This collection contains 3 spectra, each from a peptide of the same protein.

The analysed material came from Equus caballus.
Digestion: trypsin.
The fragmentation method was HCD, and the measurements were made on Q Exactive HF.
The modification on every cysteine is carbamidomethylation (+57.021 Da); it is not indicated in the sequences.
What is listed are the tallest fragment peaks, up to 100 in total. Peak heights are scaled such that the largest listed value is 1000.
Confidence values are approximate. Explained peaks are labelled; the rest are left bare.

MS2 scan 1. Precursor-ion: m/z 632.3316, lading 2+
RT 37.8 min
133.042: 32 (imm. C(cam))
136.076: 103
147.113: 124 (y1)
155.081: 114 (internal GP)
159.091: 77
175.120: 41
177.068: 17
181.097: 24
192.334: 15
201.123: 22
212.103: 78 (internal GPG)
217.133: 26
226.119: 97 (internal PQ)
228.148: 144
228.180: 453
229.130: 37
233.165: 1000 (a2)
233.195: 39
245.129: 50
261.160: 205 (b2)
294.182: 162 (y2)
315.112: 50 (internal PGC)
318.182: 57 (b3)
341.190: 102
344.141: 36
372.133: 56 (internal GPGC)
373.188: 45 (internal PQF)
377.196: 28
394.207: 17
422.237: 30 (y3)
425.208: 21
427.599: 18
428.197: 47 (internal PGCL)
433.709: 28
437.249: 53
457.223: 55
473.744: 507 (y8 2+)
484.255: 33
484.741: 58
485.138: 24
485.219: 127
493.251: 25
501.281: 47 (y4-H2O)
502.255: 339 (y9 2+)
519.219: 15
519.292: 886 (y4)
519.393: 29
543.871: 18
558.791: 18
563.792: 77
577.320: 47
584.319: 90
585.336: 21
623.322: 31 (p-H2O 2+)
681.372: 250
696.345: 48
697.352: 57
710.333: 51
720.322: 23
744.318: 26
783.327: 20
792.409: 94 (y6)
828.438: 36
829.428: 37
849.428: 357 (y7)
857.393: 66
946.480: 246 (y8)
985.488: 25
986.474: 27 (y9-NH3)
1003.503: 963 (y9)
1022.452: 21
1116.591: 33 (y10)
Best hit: FIGPGCLPQFK
Chance of being right: 99%

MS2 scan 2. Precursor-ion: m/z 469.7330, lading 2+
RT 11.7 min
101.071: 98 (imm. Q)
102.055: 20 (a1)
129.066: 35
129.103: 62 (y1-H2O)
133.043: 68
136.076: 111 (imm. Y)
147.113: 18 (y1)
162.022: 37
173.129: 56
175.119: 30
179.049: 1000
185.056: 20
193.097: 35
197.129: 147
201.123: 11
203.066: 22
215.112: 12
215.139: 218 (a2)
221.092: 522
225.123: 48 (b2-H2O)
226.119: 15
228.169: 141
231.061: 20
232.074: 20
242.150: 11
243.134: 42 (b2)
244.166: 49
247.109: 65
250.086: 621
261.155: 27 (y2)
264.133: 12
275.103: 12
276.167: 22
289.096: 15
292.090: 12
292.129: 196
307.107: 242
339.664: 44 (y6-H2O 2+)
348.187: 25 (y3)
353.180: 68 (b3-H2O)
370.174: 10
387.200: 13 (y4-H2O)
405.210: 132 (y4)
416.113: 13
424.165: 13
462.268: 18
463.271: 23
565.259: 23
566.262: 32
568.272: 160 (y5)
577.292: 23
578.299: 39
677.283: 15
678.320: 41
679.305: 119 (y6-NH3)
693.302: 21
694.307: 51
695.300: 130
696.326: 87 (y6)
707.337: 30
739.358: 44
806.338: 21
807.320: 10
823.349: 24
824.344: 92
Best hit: EIQYGSNK
Chance of being right: 99%

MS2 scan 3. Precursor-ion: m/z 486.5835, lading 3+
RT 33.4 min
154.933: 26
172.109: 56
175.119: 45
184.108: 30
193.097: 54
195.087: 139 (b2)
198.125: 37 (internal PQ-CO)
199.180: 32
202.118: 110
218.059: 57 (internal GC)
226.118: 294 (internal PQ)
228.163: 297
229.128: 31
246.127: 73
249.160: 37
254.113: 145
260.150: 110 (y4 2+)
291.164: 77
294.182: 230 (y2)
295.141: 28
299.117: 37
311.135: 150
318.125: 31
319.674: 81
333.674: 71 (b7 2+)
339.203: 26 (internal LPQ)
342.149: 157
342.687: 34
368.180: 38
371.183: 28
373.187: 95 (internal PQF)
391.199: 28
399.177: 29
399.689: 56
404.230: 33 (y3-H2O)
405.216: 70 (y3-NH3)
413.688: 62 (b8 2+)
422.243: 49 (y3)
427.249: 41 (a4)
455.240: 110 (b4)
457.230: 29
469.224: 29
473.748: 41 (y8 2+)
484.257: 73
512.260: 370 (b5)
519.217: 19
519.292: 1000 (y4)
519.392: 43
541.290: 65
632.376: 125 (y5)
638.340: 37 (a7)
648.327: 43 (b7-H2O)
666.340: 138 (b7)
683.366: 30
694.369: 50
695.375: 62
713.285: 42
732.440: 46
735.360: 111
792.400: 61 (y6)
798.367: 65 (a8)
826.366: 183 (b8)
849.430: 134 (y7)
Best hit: GHFIGPGCLPQFK
Chance of being right: 99%

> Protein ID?
Acrosin (ACR, F6ZRT9).

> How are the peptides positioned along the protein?
EIQYGSNK (108-115), GHFIGPGCLPQFK (156-168), FIGPGCLPQFK (158-168).

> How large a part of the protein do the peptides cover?
21 of the 402 residues, or 5%.